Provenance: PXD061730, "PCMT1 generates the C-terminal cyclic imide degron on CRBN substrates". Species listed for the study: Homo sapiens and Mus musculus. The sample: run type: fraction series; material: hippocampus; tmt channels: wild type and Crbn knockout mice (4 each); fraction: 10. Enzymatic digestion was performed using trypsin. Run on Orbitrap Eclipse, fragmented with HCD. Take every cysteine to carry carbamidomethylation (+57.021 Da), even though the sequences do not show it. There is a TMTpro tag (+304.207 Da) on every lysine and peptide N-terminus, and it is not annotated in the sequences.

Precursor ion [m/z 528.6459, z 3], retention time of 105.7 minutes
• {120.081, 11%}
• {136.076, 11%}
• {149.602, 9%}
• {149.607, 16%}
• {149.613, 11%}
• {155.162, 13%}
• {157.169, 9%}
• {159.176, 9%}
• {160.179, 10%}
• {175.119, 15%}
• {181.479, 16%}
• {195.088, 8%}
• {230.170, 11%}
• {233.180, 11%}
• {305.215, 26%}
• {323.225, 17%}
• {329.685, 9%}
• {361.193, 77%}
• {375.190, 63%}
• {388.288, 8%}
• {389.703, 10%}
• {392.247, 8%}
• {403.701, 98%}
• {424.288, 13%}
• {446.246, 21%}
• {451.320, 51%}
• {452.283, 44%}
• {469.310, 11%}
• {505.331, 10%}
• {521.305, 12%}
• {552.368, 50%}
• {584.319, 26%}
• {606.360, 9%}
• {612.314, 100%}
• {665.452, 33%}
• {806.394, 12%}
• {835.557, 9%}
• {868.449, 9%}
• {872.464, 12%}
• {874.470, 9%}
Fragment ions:
  451.320 y1+
  552.368 y2+
  665.452 y3+
  835.557 y5+
  452.283 b1+
  612.314 b2+
  375.190 b3++
  806.394 b4+
  403.701 b4++
  424.288 a1+
  584.319 a2+
  195.088 internal HG
  120.081 imm(F)
  305.215 intact tag
Proposed sequence: FCHGILTK
Match confidence: secure
Not ruled out: none close
PTMs: only the fixed ones; Chemical formula: C60[13C]14H120N14[15N]4O17S; Calculated monoisotopic mass: 1582.9151 Da; Error: +0.5 ppm; Explained intensity: 60%; Cleavages seen: 7 of 7; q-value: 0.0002; Observed mass: 1582.916 Da